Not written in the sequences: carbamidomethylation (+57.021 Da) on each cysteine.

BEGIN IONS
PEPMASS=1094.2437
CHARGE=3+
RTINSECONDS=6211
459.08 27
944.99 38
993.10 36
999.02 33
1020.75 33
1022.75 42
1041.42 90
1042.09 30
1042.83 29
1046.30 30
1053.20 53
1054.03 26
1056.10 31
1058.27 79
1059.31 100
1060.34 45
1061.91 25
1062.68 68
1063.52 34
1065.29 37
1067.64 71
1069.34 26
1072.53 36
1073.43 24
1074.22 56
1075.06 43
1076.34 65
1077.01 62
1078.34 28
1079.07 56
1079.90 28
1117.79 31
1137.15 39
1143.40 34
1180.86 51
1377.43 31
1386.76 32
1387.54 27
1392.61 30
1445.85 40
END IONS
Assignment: unassigned

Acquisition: Experimental condition: material: liver. The peptides result from digestion with trypsin. Fragmentation was carried out by CID. MS2 resolution: low (0.5 m/z tolerance).